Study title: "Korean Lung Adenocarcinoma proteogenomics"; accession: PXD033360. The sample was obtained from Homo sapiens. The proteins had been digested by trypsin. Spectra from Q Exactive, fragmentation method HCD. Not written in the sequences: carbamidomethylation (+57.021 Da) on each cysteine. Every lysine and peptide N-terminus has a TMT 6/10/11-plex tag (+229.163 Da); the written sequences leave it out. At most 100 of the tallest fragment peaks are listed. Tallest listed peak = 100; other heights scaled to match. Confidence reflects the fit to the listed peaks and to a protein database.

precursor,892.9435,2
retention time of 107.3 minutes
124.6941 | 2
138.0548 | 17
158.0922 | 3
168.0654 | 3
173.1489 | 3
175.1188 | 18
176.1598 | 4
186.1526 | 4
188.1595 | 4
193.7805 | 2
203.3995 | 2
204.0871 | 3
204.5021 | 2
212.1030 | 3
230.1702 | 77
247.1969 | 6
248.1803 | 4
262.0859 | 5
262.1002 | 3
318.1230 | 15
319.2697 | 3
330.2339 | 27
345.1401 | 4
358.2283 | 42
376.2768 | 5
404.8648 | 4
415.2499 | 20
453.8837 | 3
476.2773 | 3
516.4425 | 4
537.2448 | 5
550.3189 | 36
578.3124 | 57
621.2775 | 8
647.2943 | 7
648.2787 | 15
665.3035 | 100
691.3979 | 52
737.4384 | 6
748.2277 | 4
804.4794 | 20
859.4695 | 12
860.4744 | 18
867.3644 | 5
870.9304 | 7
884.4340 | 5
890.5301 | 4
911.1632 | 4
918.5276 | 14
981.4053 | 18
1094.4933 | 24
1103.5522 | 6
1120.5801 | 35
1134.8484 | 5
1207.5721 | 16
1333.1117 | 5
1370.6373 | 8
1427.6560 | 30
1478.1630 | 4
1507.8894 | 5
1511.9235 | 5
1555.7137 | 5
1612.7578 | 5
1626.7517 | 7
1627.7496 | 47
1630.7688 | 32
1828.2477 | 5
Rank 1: QGYILNSDQTTCR
Match confidence: 0.99
Mods: only the fixed ones | Elemental formula: C71[13C]4H122N21[15N]O26S | Calculated monoisotopic mass: 1783.8726 Da | Source protein: Matrilin-2 (MATN2, O00339) | Residues: 266-278 | Species: Homo sapiens | Neutral mass: 1783.872 Da
Ion assignments: 175.1188 y1, 537.2448 y4, 665.3035 y5, 867.3644 y7, 981.4053 y8, 1094.4933 y9, 1207.5721 y10, 1370.6373 y11, 1427.6560 y12, 358.2283 b1, 415.2499 b2, 578.3124 b3, 691.3979 b4, 804.4794 b5, 918.5276 b6, 1120.5801 b8, 158.0922 y1-NH3, 318.1230 y2-NH3, 647.2943 y5-H2O, 648.2787 y5-NH3, 1103.5522 b8-NH3, 330.2339 a1, 550.3189 a3, 890.5301 a6, 884.4340 parent-NH3 2+, 262.0859 internal TC, 345.1401 internal DQT, 230.1702 whole tag